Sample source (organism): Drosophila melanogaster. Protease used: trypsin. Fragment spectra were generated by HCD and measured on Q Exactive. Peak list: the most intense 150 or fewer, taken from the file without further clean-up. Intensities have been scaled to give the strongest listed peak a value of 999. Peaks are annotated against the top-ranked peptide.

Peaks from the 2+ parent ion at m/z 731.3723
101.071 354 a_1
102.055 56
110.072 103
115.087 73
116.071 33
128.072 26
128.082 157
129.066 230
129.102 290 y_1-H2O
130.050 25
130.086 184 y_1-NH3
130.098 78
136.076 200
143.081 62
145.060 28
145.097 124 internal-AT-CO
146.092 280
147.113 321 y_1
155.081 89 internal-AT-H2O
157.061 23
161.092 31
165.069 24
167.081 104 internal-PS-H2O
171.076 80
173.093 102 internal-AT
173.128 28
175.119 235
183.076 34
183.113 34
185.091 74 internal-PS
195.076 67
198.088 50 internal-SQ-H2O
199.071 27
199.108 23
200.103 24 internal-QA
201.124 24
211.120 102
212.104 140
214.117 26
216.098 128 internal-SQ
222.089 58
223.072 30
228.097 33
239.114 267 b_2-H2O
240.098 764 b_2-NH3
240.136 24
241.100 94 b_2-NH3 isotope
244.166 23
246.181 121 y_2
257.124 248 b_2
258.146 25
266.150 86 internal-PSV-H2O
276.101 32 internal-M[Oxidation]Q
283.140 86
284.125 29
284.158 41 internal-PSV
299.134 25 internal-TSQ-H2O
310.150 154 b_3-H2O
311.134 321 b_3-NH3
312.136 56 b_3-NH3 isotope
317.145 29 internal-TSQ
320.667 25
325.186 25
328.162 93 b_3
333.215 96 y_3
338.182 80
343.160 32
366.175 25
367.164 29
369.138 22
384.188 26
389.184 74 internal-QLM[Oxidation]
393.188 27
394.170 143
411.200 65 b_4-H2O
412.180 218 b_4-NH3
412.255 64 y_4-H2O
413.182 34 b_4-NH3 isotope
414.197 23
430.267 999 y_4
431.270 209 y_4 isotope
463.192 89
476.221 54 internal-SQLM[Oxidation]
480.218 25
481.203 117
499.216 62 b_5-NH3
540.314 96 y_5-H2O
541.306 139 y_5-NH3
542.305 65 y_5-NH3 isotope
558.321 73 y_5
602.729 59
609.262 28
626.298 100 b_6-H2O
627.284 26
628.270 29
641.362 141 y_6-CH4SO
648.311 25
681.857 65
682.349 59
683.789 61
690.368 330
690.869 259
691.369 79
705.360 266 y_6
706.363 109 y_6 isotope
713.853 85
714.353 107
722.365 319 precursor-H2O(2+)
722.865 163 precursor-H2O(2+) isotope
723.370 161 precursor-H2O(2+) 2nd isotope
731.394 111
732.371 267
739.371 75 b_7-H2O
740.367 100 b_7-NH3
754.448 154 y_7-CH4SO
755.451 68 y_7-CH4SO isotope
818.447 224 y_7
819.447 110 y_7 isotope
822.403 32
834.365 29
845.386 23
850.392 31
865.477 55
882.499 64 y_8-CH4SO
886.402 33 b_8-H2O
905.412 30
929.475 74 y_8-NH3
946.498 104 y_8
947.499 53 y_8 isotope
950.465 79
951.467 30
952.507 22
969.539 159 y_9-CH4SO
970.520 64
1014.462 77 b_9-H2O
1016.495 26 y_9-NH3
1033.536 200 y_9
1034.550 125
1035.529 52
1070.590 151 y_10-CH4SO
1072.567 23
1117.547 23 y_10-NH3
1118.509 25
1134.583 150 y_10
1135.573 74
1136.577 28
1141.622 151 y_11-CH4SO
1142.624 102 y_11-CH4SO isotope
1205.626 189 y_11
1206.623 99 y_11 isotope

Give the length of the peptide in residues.
The peptide has 13 residues.

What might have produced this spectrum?
QQATSQLM[Oxidation]QPSVK
Probability: 0.99

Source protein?
GH15549p (CG1809, Q9I7R7), residues 243 to 255.

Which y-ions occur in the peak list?
y1, y2, y3, y4, y5, y6, y7, y8, y9, y10 and y11.

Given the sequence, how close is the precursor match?
The m/z should be 731.3719 in theory, so the error is +0.5 ppm.